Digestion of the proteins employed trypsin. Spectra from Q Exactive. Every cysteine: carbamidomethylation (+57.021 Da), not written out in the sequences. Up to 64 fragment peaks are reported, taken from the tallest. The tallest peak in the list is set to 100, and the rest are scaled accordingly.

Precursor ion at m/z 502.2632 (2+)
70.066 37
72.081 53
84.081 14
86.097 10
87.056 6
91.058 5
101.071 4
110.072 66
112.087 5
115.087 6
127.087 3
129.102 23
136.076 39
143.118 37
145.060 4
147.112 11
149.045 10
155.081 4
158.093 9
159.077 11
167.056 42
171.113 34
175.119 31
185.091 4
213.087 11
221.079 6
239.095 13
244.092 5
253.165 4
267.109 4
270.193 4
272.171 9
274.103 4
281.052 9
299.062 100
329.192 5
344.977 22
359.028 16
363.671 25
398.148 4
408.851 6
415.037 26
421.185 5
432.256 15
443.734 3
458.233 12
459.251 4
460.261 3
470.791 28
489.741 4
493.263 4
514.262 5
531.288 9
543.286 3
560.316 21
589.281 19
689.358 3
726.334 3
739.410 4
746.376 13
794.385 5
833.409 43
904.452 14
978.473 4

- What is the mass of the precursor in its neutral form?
  It is 1002.512 Da, since (m/z − 1.00728) × 2 gives that value.

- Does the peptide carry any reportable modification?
  Negative.

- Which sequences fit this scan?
  VASGEQGSLR (very high)

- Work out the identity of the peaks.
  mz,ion
72.081,imm. V
833.409,y8
143.118,a2
171.113,b2
175.119,y1
560.316,y5
432.256,y4
904.452,y9
746.376,y7
86.097,imm. L/I
158.093,y1-NH3
112.087,imm. R-NH3
493.263,precursor-H2O²⁺
274.103,int(SGE)
270.193,y2-H2O
101.071,imm. Q
689.358,y6
543.286,y5-NH3
Another precursor seems to contribute: YDHMEGPR [z=2] - y2 272.171, y3 329.192, y4 458.233, y5 589.281, y6 726.334